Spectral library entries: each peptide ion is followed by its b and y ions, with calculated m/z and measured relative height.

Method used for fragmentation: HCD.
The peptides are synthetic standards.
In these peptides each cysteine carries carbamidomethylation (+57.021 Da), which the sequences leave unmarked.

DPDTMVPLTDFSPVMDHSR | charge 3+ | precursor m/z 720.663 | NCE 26
213.087 6 b2
328.114 9 b3
399.210 4 y3
421.203 17 y7^2
429.162 15 b4
464.719 7 y8^2
514.237 1 y4
538.253 5 y9^2
560.202 14 b5
645.277 4 y5
646.290 9 y11^2
659.271 33 b6
702.832 3 y12^2
744.346 3 y6
751.359 100 y13^2
800.893 30 y14^2
841.398 30 y7
866.413 11 y15^2
869.407 3 b8
916.937 6 y16^2
928.431 11 y8
1075.499 5 y9
1085.482 5 b10
1190.526 4 y10
1291.574 4 y11
1319.582 1 b12
1501.710 1 y13

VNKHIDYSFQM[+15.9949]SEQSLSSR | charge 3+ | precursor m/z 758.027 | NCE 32
175.119 14 y1
262.151 12 y2
342.214 5 b3
349.183 44 y3
462.267 27 y4
479.272 7 b4
520.737 8 y9^2
549.299 69 y5
552.777 10 b9^2
592.357 15 b5
616.807 24 b10^2
677.358 69 y6
690.324 13 b11^2
707.383 15 b6
806.400 43 y7
870.447 15 b7
893.432 100 y8
957.479 21 b8
1040.468 47 y9
1104.547 25 b9
1168.526 10 y10
1232.606 10 b10
1379.641 5 b11

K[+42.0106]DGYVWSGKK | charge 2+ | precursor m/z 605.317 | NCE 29
147.113 17 y1
275.208 6 y2
286.140 51 b2
332.229 15 y3
343.161 24 b3
419.261 39 y4
462.751 5 y8^2
506.225 19 b4
520.264 2 y9^2
532.264 1 b9^2
704.409 47 y6
791.372 5 b6
867.472 14 y7
878.404 2 b7
924.494 100 y8
1039.521 65 y9
1063.521 3 b9

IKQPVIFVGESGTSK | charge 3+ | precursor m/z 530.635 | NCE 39
147.113 8 y1
234.145 29 y2
242.186 11 b2
283.687 1 b5^2
335.193 12 y3
370.245 19 b3
392.214 17 y4
467.298 4 b4
479.246 43 y5
566.366 17 b5
608.289 10 y6
628.356 3 b12^2
665.310 100 y7
679.450 14 b6
764.378 30 y8
826.519 8 b7
911.447 15 y9
1024.531 2 y10

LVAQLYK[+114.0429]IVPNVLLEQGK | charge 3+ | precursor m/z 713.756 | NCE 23
147.113 5 y1
213.160 21 b2
284.197 6 b3
412.255 6 b4
461.235 4 y4
465.774 4 b7^2
499.287 69 y9^2
522.316 10 b8^2
525.340 11 b5
548.822 8 y10^2
571.850 16 b9^2
574.320 11 y5
687.404 16 y6
688.403 17 b6
726.433 11 y12^2
726.932 12 b12^2
807.964 16 y13^2
864.506 11 y14^2
900.515 5 y8
928.536 8 y15^2
930.541 16 b7
964.054 53 y16^2
997.568 100 y9
1013.588 4 y17^2
1043.625 21 b8
1096.636 9 y10
1142.693 30 b9
1209.720 5 y11

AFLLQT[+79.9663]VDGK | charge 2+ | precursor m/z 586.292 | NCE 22
147.113 10 y1
204.134 16 y2
219.113 84 b2
319.161 21 y3
332.197 77 b3
418.230 7 y4
420.697 8 y7^2
445.281 22 b4
477.239 75 y8^2
550.773 15 y9^2
573.340 7 b5
599.244 23 y5
727.302 54 y6
840.386 100 y7
953.470 85 y8
968.449 11 b8
1100.539 4 y9

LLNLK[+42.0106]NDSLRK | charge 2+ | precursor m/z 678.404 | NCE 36
147.113 16 y1
227.175 51 b2
303.214 10 y2
341.218 58 b3
416.298 7 y3
451.756 11 y7^2
454.302 4 b4
503.330 51 y4
508.298 18 y8^2
565.320 28 y9^2
618.357 19 y5
621.862 15 y10^2
732.400 91 y6
902.505 100 y7
1015.589 58 y8
1129.632 94 y9

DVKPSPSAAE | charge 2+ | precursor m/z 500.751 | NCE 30
148.060 100 y1
215.103 10 b2
219.098 70 y2
391.706 6 b8^2
474.219 19 y5
527.282 8 b5
658.304 17 y7
711.367 28 b7
782.404 79 b8
786.399 31 y8
853.441 33 b9

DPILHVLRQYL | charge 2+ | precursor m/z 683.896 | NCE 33
132.102 5 y1
213.087 44 b2
295.165 7 y2
326.171 96 b3
423.224 3 y3
439.255 26 b4
464.772 60 y7^2
472.787 9 b8^2
521.314 38 y8^2
536.817 23 b9^2
576.314 19 b5
577.856 10 y9^2
579.325 23 y4
618.348 14 b10^2
626.382 93 y10^2
675.382 26 b6
692.409 46 y5
788.466 3 b7
791.477 60 y6
928.536 100 y7
944.568 3 b8
1041.620 49 y8
1072.626 2 b9
1154.704 8 y9

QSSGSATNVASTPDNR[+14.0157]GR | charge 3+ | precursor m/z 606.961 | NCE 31
216.098 12 b2
258.654 18 y4^2
303.130 2 b3
364.694 7 y6^2
415.217 4 y7^2
458.733 12 y8^2
494.252 51 y9^2
516.300 10 y4
543.786 24 y10^2
600.808 47 y11^2
651.331 96 y12^2
686.850 76 y13^2
728.380 4 y6
730.366 41 y14^2
758.877 55 y15^2
802.393 100 y16^2
845.909 40 y17^2
916.460 2 y8

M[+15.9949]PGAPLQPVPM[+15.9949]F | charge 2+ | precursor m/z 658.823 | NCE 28
166.086 7 y1
245.095 25 b2
313.122 6 y2
373.154 5 b4
410.174 100 y3
583.291 4 b6
606.296 3 y5
711.349 17 b7
808.402 1 b8
907.471 32 b9
1151.559 1 b11

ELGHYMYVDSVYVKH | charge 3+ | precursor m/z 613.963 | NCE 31
156.077 100 y1
219.111 3 b4^2
243.134 3 b2
273.655 14 y4^2
284.172 32 y2
323.190 7 y5^2
366.163 2 b6^2
366.706 16 y6^2
383.240 15 y3
424.219 12 y7^2
437.214 7 b4
447.694 5 b7^2
473.753 5 y8^2
497.229 2 b8^2
546.303 64 y4
554.742 4 b9^2
598.258 4 b10^2
600.278 14 b5
620.805 2 y10^2
645.372 16 y5
702.337 3 y11^2
731.318 30 b6
770.866 2 y12^2
799.377 7 y13^2
847.431 41 y7
894.381 44 b7
946.499 8 y8
993.450 9 b8
1108.477 7 b9
1195.509 7 b10

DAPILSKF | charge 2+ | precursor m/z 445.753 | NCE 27
166.086 5 y1
187.071 7 b2
284.124 3 b3
294.181 3 y2
352.721 100 y6^2
381.213 6 y3
397.208 1 b4
494.297 20 y4
607.381 9 y5
704.434 16 y6

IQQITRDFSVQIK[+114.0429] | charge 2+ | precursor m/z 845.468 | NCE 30
242.150 22 b2
261.156 100 y1
370.208 12 b3
374.240 75 y2
483.293 2 b4
502.298 12 y3
545.288 6 b9^2
584.340 2 b5
594.822 2 b10^2
601.367 4 y4
658.852 10 b11^2
688.399 4 y5
715.394 3 b12^2
724.896 4 y11^2
740.441 4 b6
855.468 10 b7
1002.537 12 b8
1089.569 18 b9
1106.595 3 y8
1188.637 58 b10
1207.643 12 y9
1316.696 64 b11
1320.727 7 y10
1429.780 36 b12
1448.786 12 y11